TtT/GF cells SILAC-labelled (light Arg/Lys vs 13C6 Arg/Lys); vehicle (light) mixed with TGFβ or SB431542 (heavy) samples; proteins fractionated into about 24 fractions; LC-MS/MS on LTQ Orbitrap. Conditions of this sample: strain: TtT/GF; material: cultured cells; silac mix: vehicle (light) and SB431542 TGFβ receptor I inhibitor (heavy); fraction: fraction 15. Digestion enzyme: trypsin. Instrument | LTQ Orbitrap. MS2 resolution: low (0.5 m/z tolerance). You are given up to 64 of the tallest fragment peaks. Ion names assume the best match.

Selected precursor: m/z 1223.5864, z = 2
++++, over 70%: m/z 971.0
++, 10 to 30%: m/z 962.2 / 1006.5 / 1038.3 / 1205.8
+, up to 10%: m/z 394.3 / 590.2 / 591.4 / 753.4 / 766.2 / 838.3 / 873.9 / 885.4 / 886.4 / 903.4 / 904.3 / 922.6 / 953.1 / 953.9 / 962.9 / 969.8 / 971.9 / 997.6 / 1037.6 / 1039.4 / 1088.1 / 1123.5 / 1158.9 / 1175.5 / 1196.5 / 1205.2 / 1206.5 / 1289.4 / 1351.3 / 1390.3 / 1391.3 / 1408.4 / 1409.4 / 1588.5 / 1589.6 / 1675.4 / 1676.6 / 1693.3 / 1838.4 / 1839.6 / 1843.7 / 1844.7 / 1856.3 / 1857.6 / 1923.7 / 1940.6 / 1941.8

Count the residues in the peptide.
Number of residues: 24.

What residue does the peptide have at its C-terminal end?
The residue is lysine (K).

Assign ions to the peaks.
590.2 y6, 1038.3 y10, 1175.5 y11, 1588.5 y15, 873.9 y17²⁺, 1843.7 y18, 1940.6 y19, 971.0 y19²⁺, 1006.5 y20²⁺, 1088.1 y21²⁺, 1123.5 y22²⁺, 1158.9 y23²⁺, 1408.4 b14, 1390.3 b14-H2O, 1675.4 b17-H2O, 1839.6 b18-NH3, 962.2 y19-H2O²⁺ or y19-NH3²⁺, 1039.4 y10 iso1, 1391.3 b14-H2O iso1, 1409.4 b14 iso1, 1589.6 y15 iso1, 1844.7 y18 iso1

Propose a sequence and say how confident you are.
{"EAAYAPPASGNQNHPGMYPVSGPK[Label:13C(6)]": "99%"}

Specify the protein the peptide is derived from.
Lipoma-preferred partner homolog (Lpp, Q8BFW7), residues 330 to 353.